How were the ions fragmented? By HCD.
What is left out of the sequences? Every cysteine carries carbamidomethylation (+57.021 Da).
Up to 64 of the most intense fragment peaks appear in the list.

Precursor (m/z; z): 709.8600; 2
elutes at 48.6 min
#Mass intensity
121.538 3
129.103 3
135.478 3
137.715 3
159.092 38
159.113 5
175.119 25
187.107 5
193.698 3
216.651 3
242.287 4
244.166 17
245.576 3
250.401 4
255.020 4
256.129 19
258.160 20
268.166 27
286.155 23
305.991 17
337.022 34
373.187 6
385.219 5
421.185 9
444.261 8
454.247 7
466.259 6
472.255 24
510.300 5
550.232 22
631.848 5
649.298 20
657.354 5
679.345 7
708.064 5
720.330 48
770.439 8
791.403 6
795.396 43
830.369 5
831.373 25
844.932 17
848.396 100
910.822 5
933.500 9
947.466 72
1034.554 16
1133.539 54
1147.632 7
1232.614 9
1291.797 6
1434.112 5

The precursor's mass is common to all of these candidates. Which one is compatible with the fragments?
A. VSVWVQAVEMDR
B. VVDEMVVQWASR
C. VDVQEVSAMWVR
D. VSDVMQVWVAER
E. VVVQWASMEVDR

Candidate A: VSVWVQAVEMDR.

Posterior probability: 99%
Annotation: 159.092 [immonium W], 159.113 [a2+], 175.119 [y1+], 187.107 [b2+], 258.160 [internal-VW-CO], 268.166 [b3-H2O+], 286.155 [internal-VW], 373.187 [internal-SVW], 421.185 [y3+], 444.261 [a4+], 454.247 [b4-H2O+], 472.255 [b4+], 550.232 [y4+], 649.298 [y5+], 720.330 [y6+], 831.373 [y7-NH3+], 848.396 [y7+], 947.466 [y8+], 1133.539 [y9+], 1232.614 [y10+]